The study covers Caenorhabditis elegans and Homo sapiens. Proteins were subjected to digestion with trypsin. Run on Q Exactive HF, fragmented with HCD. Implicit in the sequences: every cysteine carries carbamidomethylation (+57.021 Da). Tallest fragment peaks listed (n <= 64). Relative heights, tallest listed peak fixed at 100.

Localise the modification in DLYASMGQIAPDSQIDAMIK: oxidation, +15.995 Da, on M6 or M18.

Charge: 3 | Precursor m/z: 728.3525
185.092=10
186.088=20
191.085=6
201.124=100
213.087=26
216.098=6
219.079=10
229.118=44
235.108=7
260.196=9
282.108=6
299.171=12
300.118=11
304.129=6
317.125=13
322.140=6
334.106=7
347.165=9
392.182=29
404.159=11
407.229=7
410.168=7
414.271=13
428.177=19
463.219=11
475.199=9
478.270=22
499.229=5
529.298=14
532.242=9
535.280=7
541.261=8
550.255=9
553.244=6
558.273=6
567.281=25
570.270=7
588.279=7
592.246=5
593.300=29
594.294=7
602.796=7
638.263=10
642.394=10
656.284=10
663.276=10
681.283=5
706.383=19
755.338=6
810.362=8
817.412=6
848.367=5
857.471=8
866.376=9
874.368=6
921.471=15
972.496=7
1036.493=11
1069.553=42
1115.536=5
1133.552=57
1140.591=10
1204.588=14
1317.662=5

What is seen for y10²⁺ at 567.281, y5 at 593.300 and y10 at 1133.552 fits M18 and does not fit M6. Site: M18. Peptide: DLYASMGQIAPDSQIDAM(ox)IK.

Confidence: very strong
Interpreted peaks: a2 (201.12), y10 (1133.55), b2 (229.12), y10-CH4SO (1069.55), b3 (392.18), y5 (593.30), internal PD (213.09), y10²⁺ (567.28), y4 (478.27), internal GQ (186.09), y6 (706.38), internal PDSQ (428.18), y8 (921.47), y5-CH4SO (529.30), y11 (1204.59), y4-CH4SO (414.27), internal MGQ (317.13), internal GQI (299.17), b4 (463.22), internal SMGQ (404.16), y9 (1036.49), internal PDS (300.12), internal SM (219.08), internal PD-CO (185.09), b6-H2O (663.28), y11-CH4SO (1140.59), internal PDSQID (656.28), b5 (550.26), b5-H2O (532.24), y2 (260.20), b8 (866.38), y8-CH4SO (857.47), internal PDSQI (541.26), y3 (407.23), internal YA (235.11), y11²⁺ (602.80), y10-CH4SO²⁺ (535.28), internal DAM(ox) (334.11), y11-NH3²⁺ (594.29), y9-CH4SO (972.50), internal SM-CO (191.09), internal SQ (216.10), y10-H2O²⁺ (558.27), internal YAS (322.14), internal PDS-H2O (282.11), y15²⁺ (817.41), internal YAS-H2O (304.13), b8-H2O (848.37), b6 (681.28), y10-H2O (1115.54), y12 (1317.66)